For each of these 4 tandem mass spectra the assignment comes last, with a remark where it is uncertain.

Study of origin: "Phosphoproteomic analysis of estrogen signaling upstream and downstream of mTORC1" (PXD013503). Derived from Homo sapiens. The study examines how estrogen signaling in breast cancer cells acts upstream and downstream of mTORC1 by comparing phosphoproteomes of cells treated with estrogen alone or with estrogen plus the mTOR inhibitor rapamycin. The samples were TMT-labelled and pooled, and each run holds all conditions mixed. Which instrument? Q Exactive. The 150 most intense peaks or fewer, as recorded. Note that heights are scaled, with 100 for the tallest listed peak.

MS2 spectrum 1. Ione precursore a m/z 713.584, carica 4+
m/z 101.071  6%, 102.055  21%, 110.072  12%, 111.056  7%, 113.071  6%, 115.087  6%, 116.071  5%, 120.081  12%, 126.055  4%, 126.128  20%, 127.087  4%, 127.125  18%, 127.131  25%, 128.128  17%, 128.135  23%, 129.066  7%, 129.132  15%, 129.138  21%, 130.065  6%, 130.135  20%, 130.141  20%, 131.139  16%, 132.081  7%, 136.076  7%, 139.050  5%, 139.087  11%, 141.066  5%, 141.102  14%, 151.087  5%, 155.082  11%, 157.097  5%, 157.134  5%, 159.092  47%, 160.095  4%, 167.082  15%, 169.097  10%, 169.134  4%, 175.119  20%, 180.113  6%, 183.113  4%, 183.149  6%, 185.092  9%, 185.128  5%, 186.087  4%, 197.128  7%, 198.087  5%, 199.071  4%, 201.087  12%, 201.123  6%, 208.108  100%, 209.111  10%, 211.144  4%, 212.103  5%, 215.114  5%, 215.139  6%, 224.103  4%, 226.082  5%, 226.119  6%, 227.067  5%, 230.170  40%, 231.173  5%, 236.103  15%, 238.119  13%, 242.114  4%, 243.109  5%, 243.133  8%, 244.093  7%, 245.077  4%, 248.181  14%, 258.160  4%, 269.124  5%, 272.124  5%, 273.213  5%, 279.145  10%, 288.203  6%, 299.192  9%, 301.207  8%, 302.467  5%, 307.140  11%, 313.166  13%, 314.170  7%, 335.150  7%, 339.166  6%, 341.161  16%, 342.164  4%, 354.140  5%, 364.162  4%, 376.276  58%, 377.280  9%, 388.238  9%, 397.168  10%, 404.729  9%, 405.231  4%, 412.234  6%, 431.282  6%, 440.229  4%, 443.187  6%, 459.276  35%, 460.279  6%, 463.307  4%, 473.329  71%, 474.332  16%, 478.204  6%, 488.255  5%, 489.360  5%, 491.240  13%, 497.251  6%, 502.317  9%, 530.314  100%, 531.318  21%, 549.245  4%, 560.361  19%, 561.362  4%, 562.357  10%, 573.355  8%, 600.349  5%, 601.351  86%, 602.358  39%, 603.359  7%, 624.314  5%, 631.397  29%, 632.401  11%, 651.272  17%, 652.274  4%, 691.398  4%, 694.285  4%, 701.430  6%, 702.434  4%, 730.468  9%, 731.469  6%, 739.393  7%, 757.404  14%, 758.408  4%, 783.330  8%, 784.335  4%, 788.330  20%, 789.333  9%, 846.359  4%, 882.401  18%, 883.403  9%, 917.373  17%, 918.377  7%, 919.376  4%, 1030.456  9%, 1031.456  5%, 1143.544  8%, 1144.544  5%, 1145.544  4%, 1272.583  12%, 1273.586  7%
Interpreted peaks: none made
Matches: not identified

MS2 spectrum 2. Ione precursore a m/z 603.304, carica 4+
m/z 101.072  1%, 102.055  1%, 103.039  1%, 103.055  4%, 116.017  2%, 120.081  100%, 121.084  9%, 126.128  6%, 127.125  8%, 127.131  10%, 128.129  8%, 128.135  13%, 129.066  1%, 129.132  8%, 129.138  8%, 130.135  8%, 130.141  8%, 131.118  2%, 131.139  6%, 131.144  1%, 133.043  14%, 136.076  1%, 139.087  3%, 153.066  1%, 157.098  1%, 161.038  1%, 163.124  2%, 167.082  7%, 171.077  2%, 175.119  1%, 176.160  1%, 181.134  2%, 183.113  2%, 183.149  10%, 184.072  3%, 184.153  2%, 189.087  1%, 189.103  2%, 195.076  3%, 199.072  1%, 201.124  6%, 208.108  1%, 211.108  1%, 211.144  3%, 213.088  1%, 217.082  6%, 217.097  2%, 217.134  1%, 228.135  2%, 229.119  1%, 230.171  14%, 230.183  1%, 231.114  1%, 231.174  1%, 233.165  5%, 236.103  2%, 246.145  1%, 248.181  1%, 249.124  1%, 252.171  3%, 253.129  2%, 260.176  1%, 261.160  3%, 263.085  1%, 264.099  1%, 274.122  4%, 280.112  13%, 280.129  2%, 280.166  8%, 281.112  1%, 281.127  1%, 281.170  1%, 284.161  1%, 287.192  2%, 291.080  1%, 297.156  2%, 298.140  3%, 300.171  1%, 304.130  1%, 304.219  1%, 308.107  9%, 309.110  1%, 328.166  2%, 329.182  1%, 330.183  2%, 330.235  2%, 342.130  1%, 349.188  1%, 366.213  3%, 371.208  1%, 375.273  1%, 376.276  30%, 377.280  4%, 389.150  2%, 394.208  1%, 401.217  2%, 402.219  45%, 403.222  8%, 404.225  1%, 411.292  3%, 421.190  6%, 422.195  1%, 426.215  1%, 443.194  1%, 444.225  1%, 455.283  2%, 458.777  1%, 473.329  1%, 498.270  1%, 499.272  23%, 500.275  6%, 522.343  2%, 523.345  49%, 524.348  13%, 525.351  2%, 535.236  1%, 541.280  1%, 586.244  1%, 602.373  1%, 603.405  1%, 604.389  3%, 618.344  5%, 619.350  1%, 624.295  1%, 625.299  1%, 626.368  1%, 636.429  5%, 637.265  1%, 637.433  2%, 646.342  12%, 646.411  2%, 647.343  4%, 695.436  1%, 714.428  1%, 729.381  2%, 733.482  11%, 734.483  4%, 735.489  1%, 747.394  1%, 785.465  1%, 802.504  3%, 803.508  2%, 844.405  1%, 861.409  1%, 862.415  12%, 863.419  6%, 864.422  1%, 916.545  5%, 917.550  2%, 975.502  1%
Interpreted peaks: {"376.276": "y1 +K[TMT6plex]", "523.345": "y2 +F", "636.429": "y3 +I", "733.482": "y4 +P", "287.192": "b1 +[TMT6plex]-G", "402.219": "b2 +D", "499.272": "b3 +P", "646.342": "b4 +F", "747.394": "b5 +T", "862.415": "b6 +D", "975.502": "b7 +L", "802.504": "y5-H3PO4", "916.545": "y6-H3PO4", "458.777": "y6-H3PO4++", "729.381": "b5-H2O", "844.405": "b6-H2O", "618.344": "a4", "183.149": "int PI-CO", "189.087": "int TD-CO", "199.072": "int TD-H2O", "201.124": "int DL-CO", "211.144": "int PI", "213.088": "int DP", "217.082": "int TD", "228.135": "int LN", "229.119": "int DL", "231.114": "int FT-H2O", "233.165": "int FL-CO", "249.124": "int FT", "261.160": "int FL", "274.122": "int LC[Carbamidomethyl]", "280.112": "int C[Carbamidomethyl]F-CO", "308.107": "int C[Carbamidomethyl]F", "389.150": "int DLC[Carbamidomethyl]", "421.190": "int LC[Carbamidomethyl]F", "535.236": "int C[Carbamidomethyl]FLN", "120.081": "imm F", "133.043": "imm C(cam)", "230.171": "cleaved tag", "126.128": "reporter", "127.125": "reporter", "127.131": "reporter", "128.129": "reporter", "128.135": "reporter", "129.132": "reporter", "129.138": "reporter", "130.135": "reporter", "130.141": "reporter", "131.139": "reporter", "131.144": "reporter", "121.084": "imm F M+1", "184.153": "int PI-CO M+1", "231.174": "cleaved tag M+1", "281.112": "int C[Carbamidomethyl]F-CO M+1", "309.110": "int C[Carbamidomethyl]F M+1", "377.280": "y1 M+1", "403.222": "b2 M+1", "404.225": "b2 M+2", "422.195": "int LC[Carbamidomethyl]F M+1", "500.275": "b3 M+1", "524.348": "y2 M+1", "525.351": "y2 M+2", "619.350": "a4 M+1", "637.433": "y3 M+1", "647.343": "b4 M+1", "734.483": "y4 M+1", "735.489": "y4 M+2", "803.508": "y5-H3PO4 M+1", "863.419": "b6 M+1", "864.422": "b6 M+2", "917.550": "y6-H3PO4 M+1"}
Matches:
  [TMT6plex]-GDPFTDLC[Carbamidomethyl]FLNS[Phospho]PIFK[TMT6plex] at M+1	0.99
Protein's organism: Homo sapiens

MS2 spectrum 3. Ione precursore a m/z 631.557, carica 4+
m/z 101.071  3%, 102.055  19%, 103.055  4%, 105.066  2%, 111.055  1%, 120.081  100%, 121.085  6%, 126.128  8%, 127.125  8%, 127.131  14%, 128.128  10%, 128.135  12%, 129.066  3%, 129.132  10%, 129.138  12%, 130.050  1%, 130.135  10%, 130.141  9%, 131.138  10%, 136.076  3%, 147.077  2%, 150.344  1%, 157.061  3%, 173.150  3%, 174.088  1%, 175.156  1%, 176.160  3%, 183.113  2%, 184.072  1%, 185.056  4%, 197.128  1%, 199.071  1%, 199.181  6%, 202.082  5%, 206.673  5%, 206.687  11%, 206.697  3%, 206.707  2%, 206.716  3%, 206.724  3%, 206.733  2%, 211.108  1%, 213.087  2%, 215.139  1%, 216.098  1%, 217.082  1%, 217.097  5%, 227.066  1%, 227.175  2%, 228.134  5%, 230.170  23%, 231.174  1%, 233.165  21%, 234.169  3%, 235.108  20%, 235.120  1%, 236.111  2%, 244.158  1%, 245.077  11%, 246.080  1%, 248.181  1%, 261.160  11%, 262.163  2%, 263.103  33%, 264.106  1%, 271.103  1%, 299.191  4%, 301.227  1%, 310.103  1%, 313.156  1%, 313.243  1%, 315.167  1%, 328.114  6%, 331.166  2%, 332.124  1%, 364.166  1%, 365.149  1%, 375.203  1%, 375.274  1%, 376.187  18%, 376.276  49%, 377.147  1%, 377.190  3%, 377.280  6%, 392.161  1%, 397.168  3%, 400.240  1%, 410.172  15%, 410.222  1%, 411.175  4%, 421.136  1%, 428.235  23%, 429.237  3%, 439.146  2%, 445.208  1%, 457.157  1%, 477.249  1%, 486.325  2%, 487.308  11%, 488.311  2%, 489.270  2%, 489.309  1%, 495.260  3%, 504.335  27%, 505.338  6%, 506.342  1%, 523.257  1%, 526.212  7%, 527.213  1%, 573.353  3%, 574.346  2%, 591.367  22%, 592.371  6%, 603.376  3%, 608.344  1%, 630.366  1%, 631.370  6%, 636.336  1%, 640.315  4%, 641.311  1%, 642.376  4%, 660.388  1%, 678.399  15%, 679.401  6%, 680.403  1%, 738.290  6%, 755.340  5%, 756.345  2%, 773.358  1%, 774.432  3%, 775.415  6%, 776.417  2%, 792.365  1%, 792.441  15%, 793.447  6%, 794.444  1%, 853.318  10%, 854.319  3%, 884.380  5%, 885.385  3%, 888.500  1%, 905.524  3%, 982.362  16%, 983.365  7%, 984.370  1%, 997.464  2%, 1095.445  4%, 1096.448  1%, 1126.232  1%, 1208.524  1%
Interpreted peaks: {"376.276": "y1 +K[TMT6plex]", "504.335": "y2 +Q", "591.367": "y3 +S", "678.399": "y4 +S", "792.441": "y5 +N", "905.524": "y6 +L", "397.168": "b1 +[TMT6plex]-S[Phospho]", "526.212": "b2 +E", "738.290": "b4 +PD", "853.318": "b5 +D", "982.362": "b6 +E", "1095.445": "b7 +L", "1208.524": "b8 +L", "486.325": "y2-H2O", "487.308": "y2-NH3", "244.158": "y2-NH3++", "573.353": "y3-H2O", "574.346": "y3-NH3", "660.388": "y4-H2O", "774.432": "y5-H2O", "775.415": "y5-NH3", "888.500": "y6-NH3", "428.235": "b2-H3PO4", "640.315": "b4-H3PO4", "755.340": "b5-H3PO4", "884.380": "b6-H3PO4", "997.464": "b7-H3PO4", "174.088": "int NS-CO", "184.072": "int NS-H2O", "199.181": "int LL-CO", "202.082": "int NS", "213.087": "int PD", "216.098": "int SQ", "217.082": "int DE-CO", "227.066": "int DE-H2O", "227.175": "int LL", "228.134": "int LN", "233.165": "int LF-CO", "235.108": "int FD-CO", "245.077": "int DE", "261.160": "int LF", "263.103": "int FD", "315.167": "int LNS", "328.114": "int PDD", "375.203": "int FLN", "376.187": "int LFD", "410.172": "int FDF", "457.157": "int EPDD", "489.270": "int LLFD", "523.257": "int LFDF", "101.071": "imm Q", "102.055": "imm E", "120.081": "imm F", "230.170": "cleaved tag", "126.128": "reporter", "127.125": "reporter", "127.131": "reporter", "128.128": "reporter", "128.135": "reporter", "129.132": "reporter", "129.138": "reporter", "130.135": "reporter", "130.141": "reporter", "131.138": "reporter", "121.085": "imm F M+1", "231.174": "cleaved tag M+1", "234.169": "int LF-CO M+1", "236.111": "int FD-CO M+1", "246.080": "int DE M+1", "262.163": "int LF M+1", "264.106": "int FD M+1", "377.190": "int LFD M+1", "377.280": "y1 M+1", "411.175": "int FDF M+1", "429.237": "b2-H3PO4 M+1", "488.311": "y2-NH3 M+1", "489.309": "y2-NH3 M+2", "505.338": "y2 M+1", "506.342": "y2 M+2", "527.213": "b2 M+1", "592.371": "y3 M+1", "641.311": "b4-H3PO4 M+1", "679.401": "y4 M+1", "680.403": "y4 M+2", "756.345": "b5-H3PO4 M+1", "776.417": "y5-NH3 M+1", "793.447": "y5 M+1", "794.444": "y5 M+2", "854.319": "b5 M+1", "885.385": "b6-H3PO4 M+1", "983.365": "b6 M+1", "984.370": "b6 M+2", "1096.448": "b7 M+1"}
Matches:
  [TMT6plex]-S[Phospho]EPDDELLFDFLNSSQK[TMT6plex] at M+1	0.99
Protein's organism: Homo sapiens

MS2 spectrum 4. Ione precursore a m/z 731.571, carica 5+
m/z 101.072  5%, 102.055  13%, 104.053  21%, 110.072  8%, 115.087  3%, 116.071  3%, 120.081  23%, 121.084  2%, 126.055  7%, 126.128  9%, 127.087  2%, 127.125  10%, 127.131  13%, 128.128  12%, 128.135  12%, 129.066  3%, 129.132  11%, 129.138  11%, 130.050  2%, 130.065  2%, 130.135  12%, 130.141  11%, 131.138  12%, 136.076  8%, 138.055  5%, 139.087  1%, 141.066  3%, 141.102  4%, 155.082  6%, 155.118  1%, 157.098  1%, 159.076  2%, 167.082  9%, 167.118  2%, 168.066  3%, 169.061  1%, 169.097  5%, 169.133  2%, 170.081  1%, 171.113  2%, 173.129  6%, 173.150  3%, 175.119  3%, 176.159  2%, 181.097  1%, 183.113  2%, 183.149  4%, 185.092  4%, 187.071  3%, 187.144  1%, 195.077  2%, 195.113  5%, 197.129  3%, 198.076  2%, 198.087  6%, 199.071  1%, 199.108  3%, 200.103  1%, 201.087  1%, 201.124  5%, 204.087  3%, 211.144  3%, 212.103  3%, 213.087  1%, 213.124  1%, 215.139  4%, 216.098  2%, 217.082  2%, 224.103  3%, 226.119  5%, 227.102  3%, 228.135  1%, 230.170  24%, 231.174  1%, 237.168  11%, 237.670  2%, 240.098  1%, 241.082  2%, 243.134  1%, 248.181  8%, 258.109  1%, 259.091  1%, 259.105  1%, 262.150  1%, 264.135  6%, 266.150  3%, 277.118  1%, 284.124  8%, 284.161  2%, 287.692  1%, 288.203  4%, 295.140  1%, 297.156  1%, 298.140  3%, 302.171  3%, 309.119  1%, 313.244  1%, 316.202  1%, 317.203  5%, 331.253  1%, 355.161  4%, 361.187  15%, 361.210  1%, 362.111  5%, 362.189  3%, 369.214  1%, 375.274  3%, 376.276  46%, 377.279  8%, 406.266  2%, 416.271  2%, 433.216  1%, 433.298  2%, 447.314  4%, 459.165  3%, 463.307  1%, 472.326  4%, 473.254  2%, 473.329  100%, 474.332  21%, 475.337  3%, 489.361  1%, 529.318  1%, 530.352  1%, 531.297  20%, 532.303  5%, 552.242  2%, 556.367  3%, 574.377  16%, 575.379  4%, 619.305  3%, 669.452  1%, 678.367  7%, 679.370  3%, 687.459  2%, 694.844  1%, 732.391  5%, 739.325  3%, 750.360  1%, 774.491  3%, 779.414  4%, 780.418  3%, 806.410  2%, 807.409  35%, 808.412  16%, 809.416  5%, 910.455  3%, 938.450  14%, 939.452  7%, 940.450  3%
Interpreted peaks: none made
Matches: unidentified